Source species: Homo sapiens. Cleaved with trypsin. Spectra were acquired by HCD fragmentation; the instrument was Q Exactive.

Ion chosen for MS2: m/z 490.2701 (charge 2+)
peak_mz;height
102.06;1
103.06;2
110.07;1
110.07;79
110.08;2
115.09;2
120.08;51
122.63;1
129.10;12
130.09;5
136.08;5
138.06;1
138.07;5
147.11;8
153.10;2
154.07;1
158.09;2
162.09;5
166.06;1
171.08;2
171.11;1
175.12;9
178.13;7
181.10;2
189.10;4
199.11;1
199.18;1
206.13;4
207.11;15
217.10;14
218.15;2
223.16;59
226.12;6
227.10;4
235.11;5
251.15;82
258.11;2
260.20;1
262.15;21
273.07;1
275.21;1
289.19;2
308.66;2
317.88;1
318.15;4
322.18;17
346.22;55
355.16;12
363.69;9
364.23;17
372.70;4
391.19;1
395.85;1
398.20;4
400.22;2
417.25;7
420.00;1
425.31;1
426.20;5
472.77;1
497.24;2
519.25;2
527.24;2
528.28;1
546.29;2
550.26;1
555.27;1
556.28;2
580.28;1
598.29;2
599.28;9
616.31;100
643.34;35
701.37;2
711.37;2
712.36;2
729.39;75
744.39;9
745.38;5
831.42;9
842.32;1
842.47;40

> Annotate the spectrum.
175.12: y1 +R | 262.15: y2 +S | 391.19: y3 +E | 519.25: y4 +Q | 616.31: y5 +P | 308.66: y5²⁺ | 729.39: y6 +I | 842.47: y7 +L | 251.15: b2 +HL | 364.23: b3 +I | 158.09: y1-NH3 | 598.29: y5-H2O | 599.28: y5-NH3 | 712.36: y6-NH3 | 346.22: b3-H2O | 223.16: a2 | 226.12: int(PQ) | 258.11: int(QE) | 355.16: int(PQE) | 102.06: imm. E | 110.07: imm. H

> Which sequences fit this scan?
HLIPQESR (0.99)